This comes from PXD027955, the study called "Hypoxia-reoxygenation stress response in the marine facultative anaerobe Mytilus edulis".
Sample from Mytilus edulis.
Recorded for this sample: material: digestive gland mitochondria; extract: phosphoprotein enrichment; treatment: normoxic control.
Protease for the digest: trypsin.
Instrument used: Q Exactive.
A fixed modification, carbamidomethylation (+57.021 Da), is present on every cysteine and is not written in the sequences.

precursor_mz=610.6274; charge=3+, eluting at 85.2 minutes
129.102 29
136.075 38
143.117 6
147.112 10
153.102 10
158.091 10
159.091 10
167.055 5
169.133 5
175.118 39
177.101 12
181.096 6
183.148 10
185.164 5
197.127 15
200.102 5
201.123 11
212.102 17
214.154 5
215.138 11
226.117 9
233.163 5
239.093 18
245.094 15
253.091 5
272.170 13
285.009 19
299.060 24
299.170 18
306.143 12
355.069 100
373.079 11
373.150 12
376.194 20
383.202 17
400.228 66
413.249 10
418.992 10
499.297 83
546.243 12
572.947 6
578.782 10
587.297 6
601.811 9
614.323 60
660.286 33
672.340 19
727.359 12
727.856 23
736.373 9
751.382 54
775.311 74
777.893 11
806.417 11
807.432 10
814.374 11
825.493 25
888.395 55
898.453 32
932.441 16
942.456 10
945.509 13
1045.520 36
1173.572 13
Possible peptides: {"GGPM[+15.9949]QGLQFFHDVPGAR": 0.99}
Mods: oxidation on M4
Molecular formula: C81H120N24O23S
Monoisotopic mass: 1828.8679 Da
Precursor error: -4.1 ppm
Intensity explained: 47%
Bond coverage: 11 of 16
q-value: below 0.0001
Taxon: Mytilus edulis
Measured neutral mass: 1828.860 Da
Fragment annotation:
129.102 29 n/a
136.075 38 n/a
143.117 6 n/a
147.112 10 n/a
153.102 10 n/a
158.091 10 y1-NH3
159.091 10 n/a
167.055 5 n/a
169.133 5 internal VP-CO
175.118 39 y1
177.101 12 n/a
181.096 6 n/a
183.148 10 n/a
185.164 5 n/a
197.127 15 internal VP
200.102 5 n/a
201.123 11 n/a
212.102 17 b3
214.154 5 n/a
215.138 11 n/a
226.117 9 internal PGA
233.163 5 n/a
239.093 18 n/a
245.094 15 internal PM[+15.9949]
253.091 5 internal HD
272.170 13 n/a
285.009 19 n/a
299.060 24 n/a
299.170 18 internal QGL
306.143 12 n/a
355.069 100 n/a
373.079 11 n/a
373.150 12 internal PM[+15.9949]Q
376.194 20 y7 2+
383.202 17 y4-NH3
400.228 66 y4
413.249 10 n/a
418.992 10 n/a
499.297 83 y5
546.243 12 n/a
572.947 6 n/a
578.782 10 y10-NH3 2+
587.297 6 y10 2+
601.811 9 n/a
614.323 60 y6
660.286 33 n/a
672.340 19 y12 2+
727.359 12 y13-H2O 2+
727.856 23 y13-NH3 2+
736.373 9 y13 2+
751.382 54 y7
775.311 74 n/a
777.893 11 n/a
806.417 11 n/a
807.432 10 n/a
814.374 11 n/a
825.493 25 n/a
888.395 55 n/a
898.453 32 y8
932.441 16 n/a
942.456 10 n/a
945.509 13 n/a
1045.520 36 y9
1173.572 13 y10